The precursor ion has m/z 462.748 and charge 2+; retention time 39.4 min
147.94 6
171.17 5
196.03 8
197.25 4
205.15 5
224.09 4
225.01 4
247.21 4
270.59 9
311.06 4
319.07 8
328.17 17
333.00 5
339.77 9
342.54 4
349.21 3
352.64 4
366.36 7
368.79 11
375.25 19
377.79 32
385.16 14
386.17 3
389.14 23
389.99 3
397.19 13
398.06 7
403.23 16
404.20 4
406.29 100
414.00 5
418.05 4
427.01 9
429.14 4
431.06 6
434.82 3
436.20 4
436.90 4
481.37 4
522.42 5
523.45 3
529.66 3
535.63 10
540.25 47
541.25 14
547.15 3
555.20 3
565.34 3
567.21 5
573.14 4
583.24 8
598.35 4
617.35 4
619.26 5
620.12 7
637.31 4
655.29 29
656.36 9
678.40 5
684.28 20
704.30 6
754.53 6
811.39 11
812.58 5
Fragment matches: y1 at 147.94; y2 at 247.21; y3 at 403.23; y4 at 540.25; y4^2 at 270.59; y5 at 655.29; y5^2 at 328.17; y6^2 at 377.79; y7 at 811.39; y7^2 at 406.29; b2 at 171.17; b4 at 385.16; b6 at 678.40; b6^2 at 339.77; y5-H2O at 637.31; y6-H2O^2 at 368.79; y7-H2O^2 at 397.19; y3 M+1 at 404.20; y4 M+1 at 541.25; y5 M+1 at 656.36; y7 M+1 at 812.58
Likeliest peptide: IGVDHRVE
Probability: 0.99
Molecular formula: C39H65N13O13
Bond coverage: 7 of 7
Protein match: Translation initiation factor eIF2B subunit gamma (tif223, P56288)
Position in protein: 430-437
Protein's organism: Schizosaccharomyces pombe
Residues the ladder does not order: none

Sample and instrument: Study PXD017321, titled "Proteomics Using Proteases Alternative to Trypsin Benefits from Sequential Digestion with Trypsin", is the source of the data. Taxon: Schizosaccharomyces pombe OY26. Sample details: strain: oy26; material: whole cell lysate; extract: in-gel digest with GluC. The protein sample was treated with Glu-C for digestion. Acquired on LTQ Orbitrap Elite with CID. MS2 resolution: low (0.5 m/z tolerance).